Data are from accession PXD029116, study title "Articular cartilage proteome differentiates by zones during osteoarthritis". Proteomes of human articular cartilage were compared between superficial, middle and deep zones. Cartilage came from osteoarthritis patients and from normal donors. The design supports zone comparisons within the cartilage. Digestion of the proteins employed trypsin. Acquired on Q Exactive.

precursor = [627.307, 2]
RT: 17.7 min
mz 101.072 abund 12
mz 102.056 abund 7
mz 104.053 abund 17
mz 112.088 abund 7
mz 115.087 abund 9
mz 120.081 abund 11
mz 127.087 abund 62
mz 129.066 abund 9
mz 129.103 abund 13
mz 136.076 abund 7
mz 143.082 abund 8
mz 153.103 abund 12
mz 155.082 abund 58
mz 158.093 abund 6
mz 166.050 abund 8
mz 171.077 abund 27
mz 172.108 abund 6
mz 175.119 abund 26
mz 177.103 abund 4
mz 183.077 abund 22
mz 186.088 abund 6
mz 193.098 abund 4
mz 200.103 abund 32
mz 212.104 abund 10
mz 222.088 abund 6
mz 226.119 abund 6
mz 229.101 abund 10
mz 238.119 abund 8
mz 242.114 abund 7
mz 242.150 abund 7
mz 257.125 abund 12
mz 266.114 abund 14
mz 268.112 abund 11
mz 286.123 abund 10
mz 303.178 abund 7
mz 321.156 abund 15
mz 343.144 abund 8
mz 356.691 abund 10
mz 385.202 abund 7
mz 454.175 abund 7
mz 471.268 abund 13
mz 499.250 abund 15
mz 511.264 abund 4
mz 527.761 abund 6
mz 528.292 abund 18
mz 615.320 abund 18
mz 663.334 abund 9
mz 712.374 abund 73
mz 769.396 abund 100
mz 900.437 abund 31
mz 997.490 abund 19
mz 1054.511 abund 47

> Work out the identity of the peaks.
imm. Q	101.072
imm. M	104.053
imm. R-NH3	112.088
GP-CO internal	127.087
AG internal	129.066
GP internal	155.082
y1-NH3	158.093
a2	172.108
y1	175.119
b2-NH3	183.077
QG internal	186.088
b2	200.103
GPA internal	226.119
PM internal	229.101
GPS internal	242.114
b3	257.125
GPM internal	286.123
y3	303.178
GPMG internal	343.144
y8²⁺	356.691
y9²⁺	385.202
y5	471.268
y11²⁺	499.250
y6-NH3	511.264
y12²⁺	527.761
y6	528.292
y7	615.320
y8	712.374
y9	769.396
y10	900.437
y11	997.490
y12	1054.511

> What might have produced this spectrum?
1. AQGPMGPSGPAGAR: high

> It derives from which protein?
Collagen alpha-1(II) chain (COL2A1, P02458), residues 1093 to 1106.

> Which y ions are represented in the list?
y1, y3, y5, y6, y7, y8, y9, y10, y11 and y12.

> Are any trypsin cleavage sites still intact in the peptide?
No missed sites.

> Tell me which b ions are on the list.
b2 and b3.